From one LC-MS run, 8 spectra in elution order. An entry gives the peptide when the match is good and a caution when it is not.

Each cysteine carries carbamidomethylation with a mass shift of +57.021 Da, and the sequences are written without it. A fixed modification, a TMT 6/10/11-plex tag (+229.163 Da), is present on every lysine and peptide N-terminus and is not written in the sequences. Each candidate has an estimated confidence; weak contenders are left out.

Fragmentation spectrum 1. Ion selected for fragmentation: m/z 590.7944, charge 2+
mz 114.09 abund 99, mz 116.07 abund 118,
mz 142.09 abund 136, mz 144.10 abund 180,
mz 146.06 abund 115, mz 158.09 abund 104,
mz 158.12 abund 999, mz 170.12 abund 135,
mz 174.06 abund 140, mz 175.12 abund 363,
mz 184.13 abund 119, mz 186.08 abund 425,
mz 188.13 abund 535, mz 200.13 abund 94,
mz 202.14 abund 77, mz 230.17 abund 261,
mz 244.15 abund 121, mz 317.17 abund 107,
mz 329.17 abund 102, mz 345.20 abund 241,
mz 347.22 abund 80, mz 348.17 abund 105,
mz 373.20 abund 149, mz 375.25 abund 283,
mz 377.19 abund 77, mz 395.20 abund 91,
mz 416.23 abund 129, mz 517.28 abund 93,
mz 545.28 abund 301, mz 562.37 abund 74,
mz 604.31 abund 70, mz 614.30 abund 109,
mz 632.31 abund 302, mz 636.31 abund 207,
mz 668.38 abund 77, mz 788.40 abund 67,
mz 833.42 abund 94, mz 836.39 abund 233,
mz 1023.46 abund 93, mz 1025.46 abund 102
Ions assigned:
175.12  y1
636.31  y5
836.39  y7
345.20  b1
416.23  b2
545.28  b3
632.31  b4
158.09  y1-NH3
348.17  y2-NH3
614.30  b4-H2O
517.28  a3
604.31  a4
230.17  intact tag
First choice: DAESPSW(kyn)R
Match probability: 0.90

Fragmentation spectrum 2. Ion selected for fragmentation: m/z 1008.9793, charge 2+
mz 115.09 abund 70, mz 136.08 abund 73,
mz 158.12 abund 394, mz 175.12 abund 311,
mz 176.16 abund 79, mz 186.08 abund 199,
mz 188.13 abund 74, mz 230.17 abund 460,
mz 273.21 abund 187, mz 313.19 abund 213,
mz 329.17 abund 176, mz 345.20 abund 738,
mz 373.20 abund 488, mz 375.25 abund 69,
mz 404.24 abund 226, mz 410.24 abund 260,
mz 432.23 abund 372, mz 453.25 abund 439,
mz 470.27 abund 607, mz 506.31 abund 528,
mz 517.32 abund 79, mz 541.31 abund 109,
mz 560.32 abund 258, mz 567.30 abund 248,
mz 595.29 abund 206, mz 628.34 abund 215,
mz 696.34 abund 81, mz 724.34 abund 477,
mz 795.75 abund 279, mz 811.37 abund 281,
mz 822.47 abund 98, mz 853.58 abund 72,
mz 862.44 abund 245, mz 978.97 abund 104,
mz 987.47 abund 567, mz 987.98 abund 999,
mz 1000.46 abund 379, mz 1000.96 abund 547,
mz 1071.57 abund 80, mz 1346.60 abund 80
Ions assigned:
175.12  y1
470.27  y4
541.31  y5
628.34  y6
345.20  b1
432.23  b2
595.29  b3
724.34  b4
811.37  b5
453.25  y4-NH3
404.24  a2
567.30  a3
696.34  a4
1000.46  precursor-NH3++
136.08  Y immonium
230.17  intact tag
1000.96  precursor-NH3++ isotope
First choice: DSYESYGN(deam)SRSAPPTR
Match probability: 0.60
Other possibilities: DSYESYGNSRSAPPTR isolated at M+1 [0.30]

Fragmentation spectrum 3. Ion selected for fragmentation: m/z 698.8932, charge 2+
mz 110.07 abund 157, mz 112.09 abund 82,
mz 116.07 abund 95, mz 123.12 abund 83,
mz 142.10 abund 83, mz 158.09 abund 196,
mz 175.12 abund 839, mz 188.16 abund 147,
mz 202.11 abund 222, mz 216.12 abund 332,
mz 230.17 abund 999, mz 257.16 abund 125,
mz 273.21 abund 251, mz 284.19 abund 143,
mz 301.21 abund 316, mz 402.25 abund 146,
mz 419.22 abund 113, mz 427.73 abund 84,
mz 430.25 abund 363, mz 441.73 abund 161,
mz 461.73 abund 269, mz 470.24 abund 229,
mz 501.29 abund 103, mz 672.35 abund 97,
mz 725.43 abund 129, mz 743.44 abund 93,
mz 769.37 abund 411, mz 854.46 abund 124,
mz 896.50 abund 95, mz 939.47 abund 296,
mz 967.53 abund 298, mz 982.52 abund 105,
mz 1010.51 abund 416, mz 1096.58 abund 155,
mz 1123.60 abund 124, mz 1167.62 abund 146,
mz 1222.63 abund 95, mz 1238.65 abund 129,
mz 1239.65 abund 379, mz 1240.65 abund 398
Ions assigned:
175.12  y1
896.50  y9
967.53  y10
1096.58  y11
301.21  b1
430.25  b2
501.29  b3
769.37  b6
939.47  b8
1010.51  b9
1123.60  b10
158.09  y1-NH3
257.16  y2-NH3
725.43  y7-NH3
273.21  a1
402.25  a2
982.52  a9
112.09  R-NH3 immonium
230.17  intact tag
First choice: AEAGD(-h2o)NLGALVR
Match probability: 0.85

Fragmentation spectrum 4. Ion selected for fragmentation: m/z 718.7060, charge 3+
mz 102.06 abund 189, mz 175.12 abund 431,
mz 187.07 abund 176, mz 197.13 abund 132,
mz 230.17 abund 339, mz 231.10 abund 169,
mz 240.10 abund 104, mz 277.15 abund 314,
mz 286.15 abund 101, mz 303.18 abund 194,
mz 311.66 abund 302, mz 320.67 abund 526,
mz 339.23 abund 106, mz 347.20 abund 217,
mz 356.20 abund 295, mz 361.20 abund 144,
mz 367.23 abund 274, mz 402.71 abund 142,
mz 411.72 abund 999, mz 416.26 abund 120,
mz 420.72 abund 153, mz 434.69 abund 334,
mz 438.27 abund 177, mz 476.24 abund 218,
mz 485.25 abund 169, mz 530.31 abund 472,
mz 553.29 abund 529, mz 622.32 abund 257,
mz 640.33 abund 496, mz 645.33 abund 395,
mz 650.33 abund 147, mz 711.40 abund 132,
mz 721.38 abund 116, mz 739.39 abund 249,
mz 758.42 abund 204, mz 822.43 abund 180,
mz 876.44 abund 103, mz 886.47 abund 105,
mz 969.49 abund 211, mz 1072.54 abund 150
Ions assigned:
175.12  y1
303.18  y2
416.26  y3
530.31  y4
645.33  y5
758.42  y6
886.47  y7
1072.54  y9
367.23  b1
438.27  b2
553.29  b3
277.15  b3++
640.33  b4
320.67  b4++
739.39  b5
420.72  b6++
969.49  b7
485.25  b7++
286.15  y2-NH3
622.32  b4-H2O
311.66  b4-H2O++
721.38  b5-H2O
361.20  b5-H2O++
822.43  b6-H2O
411.72  b6-H2O++
476.24  b7-H2O++
339.23  a1
711.40  a5
187.07  internal AD
231.10  internal TE
102.06  E immonium
230.17  intact tag
First choice: HADSVTELGEQIDNLQR
Match probability: 0.75

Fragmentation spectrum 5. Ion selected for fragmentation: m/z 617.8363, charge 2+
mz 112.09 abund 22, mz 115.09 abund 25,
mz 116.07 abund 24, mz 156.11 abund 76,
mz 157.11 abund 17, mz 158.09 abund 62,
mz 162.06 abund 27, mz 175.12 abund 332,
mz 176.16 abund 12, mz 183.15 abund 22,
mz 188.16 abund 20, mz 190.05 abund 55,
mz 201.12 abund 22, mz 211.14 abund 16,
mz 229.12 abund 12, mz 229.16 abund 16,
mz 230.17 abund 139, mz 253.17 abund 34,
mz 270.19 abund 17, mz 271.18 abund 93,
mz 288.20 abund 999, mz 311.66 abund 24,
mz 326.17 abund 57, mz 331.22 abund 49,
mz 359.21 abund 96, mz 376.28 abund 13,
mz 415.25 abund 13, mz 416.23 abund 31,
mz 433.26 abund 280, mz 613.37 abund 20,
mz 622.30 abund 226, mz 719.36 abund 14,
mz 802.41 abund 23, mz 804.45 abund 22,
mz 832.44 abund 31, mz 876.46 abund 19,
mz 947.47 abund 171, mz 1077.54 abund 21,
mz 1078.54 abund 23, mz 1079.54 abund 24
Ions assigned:
175.12  y1
288.20  y2
876.46  y7
359.21  b1
832.44  b5
947.47  b6
157.11  y1-H2O
158.09  y1-NH3
270.19  y2-H2O
271.18  y2-NH3
331.22  a1
804.45  a5
201.12  internal IS
229.12  internal DI
112.09  R-NH3 immonium
230.17  intact tag
First choice: EAW(ox)ISDIR
Match probability: 0.55

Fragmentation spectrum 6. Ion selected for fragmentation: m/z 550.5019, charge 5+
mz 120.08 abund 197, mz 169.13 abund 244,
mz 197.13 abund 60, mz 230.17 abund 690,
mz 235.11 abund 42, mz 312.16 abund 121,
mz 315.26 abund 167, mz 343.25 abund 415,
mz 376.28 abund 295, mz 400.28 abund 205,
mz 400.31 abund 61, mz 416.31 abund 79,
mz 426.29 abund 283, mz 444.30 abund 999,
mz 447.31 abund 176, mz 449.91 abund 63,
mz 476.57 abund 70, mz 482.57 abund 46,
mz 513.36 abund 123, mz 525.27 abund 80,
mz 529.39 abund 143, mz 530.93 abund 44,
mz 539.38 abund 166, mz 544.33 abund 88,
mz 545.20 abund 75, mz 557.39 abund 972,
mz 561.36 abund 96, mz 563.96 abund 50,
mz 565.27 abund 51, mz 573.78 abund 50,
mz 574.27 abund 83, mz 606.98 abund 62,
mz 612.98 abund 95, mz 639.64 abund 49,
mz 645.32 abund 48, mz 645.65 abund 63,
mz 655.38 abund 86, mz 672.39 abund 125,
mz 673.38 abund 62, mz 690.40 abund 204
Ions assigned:
376.28  y1
447.31  y2
561.36  y3
690.40  y4
655.38  y7++
343.25  b1
444.30  b2
557.39  b3
544.33  y3-NH3
672.39  y4-H2O
426.29  b2-H2O
539.38  b3-H2O
315.26  a1
416.31  a2
529.39  a3
169.13  internal PV-CO
197.13  internal PV
312.16  internal PVD
120.08  F immonium
230.17  intact tag
First choice: ITLPVDFVTADKFDENAK with a calcium ion in place of two protons (+37.947 Da); the site is not settled
Match probability: 0.40

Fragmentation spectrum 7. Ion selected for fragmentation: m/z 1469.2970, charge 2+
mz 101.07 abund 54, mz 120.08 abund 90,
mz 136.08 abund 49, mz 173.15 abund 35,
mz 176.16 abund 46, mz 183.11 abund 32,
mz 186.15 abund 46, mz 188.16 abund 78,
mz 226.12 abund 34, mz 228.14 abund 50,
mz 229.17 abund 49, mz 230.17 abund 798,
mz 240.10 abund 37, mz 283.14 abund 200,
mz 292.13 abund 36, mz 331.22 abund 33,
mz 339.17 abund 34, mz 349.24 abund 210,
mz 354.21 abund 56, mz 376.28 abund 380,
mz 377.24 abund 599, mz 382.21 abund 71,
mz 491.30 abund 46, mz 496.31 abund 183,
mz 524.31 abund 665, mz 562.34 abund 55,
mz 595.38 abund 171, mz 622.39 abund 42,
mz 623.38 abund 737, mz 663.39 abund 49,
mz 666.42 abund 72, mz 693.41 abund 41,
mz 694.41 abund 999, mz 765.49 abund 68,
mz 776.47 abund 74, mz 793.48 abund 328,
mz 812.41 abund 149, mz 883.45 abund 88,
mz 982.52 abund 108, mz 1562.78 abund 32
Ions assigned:
376.28  y1
491.30  y2
562.34  y3
663.39  y4
776.47  y5
1562.78  y14
377.24  b1
524.31  b2
623.38  b3
694.41  b4
793.48  b5
349.24  a1
496.31  a2
595.38  a3
666.42  a4
765.49  a5
226.12  internal PQ
228.14  internal QV
283.14  internal PGQ
382.21  internal VPGQ
101.07  Q immonium
120.08  F immonium
230.17  intact tag
First choice: FFVAVPGQVISPQSSSGGADLTADK isolated at M+1
Match probability: 0.90

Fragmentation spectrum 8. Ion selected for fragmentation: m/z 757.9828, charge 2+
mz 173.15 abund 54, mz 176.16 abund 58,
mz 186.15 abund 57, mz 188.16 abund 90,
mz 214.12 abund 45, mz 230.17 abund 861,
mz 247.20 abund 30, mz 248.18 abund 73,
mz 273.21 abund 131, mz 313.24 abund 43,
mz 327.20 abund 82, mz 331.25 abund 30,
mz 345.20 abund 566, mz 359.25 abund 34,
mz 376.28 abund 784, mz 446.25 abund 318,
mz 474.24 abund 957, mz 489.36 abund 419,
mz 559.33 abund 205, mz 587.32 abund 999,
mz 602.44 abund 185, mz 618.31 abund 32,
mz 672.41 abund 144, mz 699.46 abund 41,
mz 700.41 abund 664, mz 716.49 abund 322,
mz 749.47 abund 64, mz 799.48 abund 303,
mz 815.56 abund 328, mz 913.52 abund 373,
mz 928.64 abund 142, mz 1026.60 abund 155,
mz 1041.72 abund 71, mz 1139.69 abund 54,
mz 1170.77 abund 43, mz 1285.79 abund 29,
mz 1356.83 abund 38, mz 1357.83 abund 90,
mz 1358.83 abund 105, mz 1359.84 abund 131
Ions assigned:
376.28  y1
489.36  y2
602.44  y3
716.49  y4
815.56  y5
928.64  y6
1041.72  y7
1170.77  y8
345.20  b1
474.24  b2
587.32  b3
700.41  b4
799.48  b5
913.52  b6
1026.60  b7
1139.69  b8
359.25  y1-NH3
699.46  y4-NH3
446.25  a2
559.33  a3
672.41  a4
749.47  precursor-NH3++
214.12  internal VN
327.20  internal IVN
230.17  intact tag
First choice: DQ(deam)LIVNLLK
Match probability: 0.99

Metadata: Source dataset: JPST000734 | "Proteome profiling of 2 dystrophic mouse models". Organism(s): Mus musculus. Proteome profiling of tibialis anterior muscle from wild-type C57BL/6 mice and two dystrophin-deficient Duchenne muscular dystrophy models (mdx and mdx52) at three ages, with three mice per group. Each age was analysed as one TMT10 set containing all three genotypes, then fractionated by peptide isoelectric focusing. Experimental condition: strain: C57BL/6 background; material: tibialis anterior muscle; health: mixed: healthy and Duchenne muscular dystrophy models; time: 16 weeks of age; multiplexed genotypes: wild type, mdx, mdx52 (3 mice each); fraction: IEF fraction 33. The sample was digested using trypsin. Spectra were acquired by HCD fragmentation; the instrument was Q Exactive.